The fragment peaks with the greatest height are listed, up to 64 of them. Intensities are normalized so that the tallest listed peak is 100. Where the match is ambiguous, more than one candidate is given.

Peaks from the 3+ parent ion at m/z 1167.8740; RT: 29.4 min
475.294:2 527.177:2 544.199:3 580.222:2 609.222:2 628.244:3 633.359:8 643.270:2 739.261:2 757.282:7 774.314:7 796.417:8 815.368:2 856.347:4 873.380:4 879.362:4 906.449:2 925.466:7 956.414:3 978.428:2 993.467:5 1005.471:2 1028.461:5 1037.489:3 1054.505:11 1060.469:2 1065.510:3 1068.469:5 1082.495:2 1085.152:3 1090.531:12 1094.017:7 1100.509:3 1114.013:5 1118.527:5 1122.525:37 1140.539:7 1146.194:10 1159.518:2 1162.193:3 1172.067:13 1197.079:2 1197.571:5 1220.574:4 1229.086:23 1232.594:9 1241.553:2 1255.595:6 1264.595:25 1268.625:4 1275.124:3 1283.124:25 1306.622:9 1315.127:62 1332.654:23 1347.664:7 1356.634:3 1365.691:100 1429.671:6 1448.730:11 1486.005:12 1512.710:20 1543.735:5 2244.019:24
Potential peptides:
1) MVGENNEVTANVGGGSSSNK(+57.02)M(+15.99)PTLEEYGTNLTK 70%
Peak identities:
- y4, 475.294
- b6-NH3, 628.244
- y6, 633.359
- b7-NH3, 757.282
- b7, 774.314
- y7, 796.417
- b8-NH3, 856.347
- b8, 873.380
- y15(2+), 906.449
- y8, 925.466
- b9-H2O, 956.414
- y17(2+), 993.467
- y9-NH3, 1037.489
- y9, 1054.505
- b21-NH3(2+), 1060.469
- y19(2+), 1065.510
- y21-CH4SO(2+), 1090.531
- y20(2+), 1094.017
- y21-NH3(2+), 1114.013
- y21(2+), 1122.525
- b11, 1159.518
- parent-NH3(3+), 1162.193
- y22(2+), 1172.067
- y23-CH4SO(2+), 1197.079
- y23-CH4SO(2+) 13C, 1197.571
- y23-NH3(2+), 1220.574
- y23(2+), 1229.086
- b12-NH3, 1241.553
- y24-H2O(2+), 1255.595
- y24(2+), 1264.595
- y11, 1268.625
- y25-CH4SO(2+), 1283.124
- y25-NH3(2+), 1306.622
- y25(2+), 1315.127
- y12-H2O, 1347.664
- y12, 1365.691
- y13-CH4SO, 1448.730
- y13, 1512.710
- y21, 2244.019

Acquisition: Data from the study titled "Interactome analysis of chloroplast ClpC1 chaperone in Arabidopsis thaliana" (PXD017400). Sampled organism(s): Arabidopsis thaliana. Sample details: material: rosette leaf, StrepTactin affinity eluate. Digested with trypsin. The instrument was Q Exactive.